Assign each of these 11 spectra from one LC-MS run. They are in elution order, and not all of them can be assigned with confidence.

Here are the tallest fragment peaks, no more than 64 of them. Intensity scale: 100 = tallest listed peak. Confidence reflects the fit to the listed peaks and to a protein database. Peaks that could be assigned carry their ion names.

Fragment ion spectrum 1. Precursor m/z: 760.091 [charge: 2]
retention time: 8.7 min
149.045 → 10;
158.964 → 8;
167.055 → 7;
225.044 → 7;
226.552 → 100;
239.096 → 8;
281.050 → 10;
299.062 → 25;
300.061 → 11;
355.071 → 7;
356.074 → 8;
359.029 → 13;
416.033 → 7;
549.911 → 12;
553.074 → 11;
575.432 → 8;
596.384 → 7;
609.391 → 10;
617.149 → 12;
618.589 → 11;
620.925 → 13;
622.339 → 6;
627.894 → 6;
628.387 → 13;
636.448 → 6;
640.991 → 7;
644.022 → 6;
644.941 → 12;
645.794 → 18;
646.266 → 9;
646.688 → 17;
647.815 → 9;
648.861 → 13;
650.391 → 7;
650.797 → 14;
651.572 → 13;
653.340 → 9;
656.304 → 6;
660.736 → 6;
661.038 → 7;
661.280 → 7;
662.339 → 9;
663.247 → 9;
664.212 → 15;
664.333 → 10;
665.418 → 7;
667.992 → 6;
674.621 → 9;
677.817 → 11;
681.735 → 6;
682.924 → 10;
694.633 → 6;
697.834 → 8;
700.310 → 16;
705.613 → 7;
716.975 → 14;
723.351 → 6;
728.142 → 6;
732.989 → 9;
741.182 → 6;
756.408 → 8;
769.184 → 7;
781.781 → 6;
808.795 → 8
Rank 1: no reliable match

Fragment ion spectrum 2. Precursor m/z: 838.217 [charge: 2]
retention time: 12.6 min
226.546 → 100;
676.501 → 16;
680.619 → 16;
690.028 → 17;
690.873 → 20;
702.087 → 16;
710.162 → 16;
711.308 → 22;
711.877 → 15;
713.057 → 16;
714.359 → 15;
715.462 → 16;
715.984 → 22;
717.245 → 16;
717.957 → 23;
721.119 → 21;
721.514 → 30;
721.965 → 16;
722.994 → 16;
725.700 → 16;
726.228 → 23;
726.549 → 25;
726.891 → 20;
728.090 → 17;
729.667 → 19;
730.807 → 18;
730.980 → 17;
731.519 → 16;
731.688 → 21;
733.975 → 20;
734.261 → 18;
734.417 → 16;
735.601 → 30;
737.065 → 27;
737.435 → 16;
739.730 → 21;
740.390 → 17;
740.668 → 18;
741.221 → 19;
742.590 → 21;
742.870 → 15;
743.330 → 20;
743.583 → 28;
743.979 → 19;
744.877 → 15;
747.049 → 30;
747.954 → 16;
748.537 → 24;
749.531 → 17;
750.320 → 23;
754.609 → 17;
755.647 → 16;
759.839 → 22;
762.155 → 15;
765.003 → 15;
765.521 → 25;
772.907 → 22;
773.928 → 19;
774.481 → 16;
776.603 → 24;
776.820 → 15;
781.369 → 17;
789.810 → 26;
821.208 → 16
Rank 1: unidentified

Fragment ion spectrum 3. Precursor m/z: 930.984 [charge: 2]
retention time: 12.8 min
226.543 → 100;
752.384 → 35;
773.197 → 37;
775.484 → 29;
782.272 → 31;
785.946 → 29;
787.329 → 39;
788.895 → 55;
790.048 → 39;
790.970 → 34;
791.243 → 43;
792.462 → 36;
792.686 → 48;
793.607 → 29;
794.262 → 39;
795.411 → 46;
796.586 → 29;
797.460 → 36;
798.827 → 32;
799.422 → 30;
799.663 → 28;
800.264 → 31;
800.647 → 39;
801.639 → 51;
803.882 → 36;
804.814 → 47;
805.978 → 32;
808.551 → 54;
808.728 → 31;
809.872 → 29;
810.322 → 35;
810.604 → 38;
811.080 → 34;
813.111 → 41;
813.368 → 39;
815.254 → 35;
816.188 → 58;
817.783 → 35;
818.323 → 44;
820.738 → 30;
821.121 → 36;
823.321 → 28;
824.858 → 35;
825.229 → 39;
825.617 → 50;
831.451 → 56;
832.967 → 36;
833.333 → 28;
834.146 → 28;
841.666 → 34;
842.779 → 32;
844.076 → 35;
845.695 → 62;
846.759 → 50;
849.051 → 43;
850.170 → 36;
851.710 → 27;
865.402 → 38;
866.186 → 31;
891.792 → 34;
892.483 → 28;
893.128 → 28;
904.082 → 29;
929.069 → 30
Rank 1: no confident match

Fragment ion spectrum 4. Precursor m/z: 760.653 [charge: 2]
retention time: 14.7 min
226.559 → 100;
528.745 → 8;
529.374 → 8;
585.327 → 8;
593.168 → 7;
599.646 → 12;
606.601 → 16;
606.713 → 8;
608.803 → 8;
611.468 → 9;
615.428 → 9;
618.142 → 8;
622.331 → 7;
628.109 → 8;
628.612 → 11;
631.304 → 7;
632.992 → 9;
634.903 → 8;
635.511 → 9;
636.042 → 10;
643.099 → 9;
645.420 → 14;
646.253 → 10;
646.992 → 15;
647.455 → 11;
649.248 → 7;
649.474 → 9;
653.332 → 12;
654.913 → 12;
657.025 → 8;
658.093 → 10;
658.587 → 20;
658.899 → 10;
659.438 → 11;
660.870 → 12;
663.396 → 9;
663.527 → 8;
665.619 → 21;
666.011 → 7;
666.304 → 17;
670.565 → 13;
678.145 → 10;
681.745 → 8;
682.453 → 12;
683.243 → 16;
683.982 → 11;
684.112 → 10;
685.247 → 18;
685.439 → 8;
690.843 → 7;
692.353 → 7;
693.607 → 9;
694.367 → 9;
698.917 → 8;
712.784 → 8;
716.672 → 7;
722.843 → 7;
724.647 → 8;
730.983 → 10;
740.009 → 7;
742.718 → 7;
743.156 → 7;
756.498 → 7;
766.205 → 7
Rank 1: no confident match

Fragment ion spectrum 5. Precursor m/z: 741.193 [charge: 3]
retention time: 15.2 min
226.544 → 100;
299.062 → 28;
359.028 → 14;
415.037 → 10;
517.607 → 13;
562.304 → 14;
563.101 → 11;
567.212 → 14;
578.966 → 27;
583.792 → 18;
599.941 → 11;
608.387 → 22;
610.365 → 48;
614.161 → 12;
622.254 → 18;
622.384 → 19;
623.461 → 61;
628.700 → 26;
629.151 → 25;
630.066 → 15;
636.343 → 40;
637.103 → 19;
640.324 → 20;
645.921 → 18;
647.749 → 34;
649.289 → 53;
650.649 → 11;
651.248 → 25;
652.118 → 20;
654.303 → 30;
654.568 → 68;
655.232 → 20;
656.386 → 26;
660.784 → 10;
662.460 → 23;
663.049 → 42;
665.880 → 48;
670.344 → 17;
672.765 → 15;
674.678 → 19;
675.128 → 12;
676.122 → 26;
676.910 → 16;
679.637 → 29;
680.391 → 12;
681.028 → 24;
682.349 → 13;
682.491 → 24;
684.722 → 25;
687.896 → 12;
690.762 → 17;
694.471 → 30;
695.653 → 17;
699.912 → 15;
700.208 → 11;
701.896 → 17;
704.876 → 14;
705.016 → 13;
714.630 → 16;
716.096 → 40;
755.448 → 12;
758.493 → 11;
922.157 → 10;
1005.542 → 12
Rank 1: unidentified

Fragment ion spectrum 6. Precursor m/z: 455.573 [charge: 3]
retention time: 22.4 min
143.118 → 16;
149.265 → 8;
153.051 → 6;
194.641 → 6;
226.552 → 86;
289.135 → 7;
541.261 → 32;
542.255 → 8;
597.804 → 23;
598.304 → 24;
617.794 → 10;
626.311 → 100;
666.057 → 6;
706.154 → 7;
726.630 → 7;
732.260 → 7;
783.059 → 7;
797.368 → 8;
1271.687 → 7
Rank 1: no confident match

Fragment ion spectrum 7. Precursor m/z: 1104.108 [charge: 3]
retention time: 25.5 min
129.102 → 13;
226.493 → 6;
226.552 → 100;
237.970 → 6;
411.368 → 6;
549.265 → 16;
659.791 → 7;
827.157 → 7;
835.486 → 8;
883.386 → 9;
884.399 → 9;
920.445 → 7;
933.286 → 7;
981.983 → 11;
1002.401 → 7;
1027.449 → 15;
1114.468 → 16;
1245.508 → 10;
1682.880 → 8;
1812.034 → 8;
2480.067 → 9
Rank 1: no confident match

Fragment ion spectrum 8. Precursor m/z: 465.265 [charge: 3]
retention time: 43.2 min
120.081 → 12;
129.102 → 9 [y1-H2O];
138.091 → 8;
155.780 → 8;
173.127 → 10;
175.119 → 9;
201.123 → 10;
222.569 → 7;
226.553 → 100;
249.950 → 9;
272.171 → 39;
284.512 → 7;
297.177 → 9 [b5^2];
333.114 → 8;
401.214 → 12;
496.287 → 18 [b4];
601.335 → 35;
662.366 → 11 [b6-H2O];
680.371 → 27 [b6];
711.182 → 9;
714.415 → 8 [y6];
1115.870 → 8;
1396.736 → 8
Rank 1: RIEPPSNDPKLK (0.75)

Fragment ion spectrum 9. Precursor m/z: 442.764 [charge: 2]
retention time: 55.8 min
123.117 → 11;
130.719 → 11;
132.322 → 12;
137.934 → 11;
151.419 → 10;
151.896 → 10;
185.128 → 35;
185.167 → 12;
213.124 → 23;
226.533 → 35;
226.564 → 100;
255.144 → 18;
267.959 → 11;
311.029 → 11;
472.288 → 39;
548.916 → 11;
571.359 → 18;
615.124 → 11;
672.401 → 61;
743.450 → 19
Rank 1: none found

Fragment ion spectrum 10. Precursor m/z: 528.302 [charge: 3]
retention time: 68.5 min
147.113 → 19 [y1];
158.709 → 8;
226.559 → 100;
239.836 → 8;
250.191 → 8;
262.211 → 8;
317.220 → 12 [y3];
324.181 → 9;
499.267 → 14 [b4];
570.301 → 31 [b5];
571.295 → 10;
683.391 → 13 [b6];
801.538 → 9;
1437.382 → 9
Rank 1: NRLDALNNEILGLK (0.90)

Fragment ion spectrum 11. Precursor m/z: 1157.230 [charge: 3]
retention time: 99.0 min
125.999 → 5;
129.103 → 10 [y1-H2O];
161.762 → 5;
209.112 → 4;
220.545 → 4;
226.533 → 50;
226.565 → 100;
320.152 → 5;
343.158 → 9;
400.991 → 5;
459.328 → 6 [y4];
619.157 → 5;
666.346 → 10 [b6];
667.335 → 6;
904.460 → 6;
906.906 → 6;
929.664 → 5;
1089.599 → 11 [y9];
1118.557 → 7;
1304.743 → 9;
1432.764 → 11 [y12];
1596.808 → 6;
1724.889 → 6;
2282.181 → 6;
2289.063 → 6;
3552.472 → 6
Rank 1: [Gln->pyro-Glu]-QVLDNLTMEKSDLEM[Oxidation]QYETLQEELMALKK (0.30); else [Gln->pyro-Glu]-QVLDNLTM[Oxidation]EKSDLEMQYETLQEELMALKK (0.30)

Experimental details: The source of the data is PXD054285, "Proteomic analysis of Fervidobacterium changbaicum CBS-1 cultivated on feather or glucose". The sample was taken from Fervidobacterium changbaicum. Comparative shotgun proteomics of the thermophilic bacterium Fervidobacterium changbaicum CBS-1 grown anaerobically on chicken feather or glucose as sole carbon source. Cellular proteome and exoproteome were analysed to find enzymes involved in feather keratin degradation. Experimental condition: strain: CBS-1; genome: CP026721. The proteins were cleaved with trypsin. What were the spectra measured on? Orbitrap Exploris 480.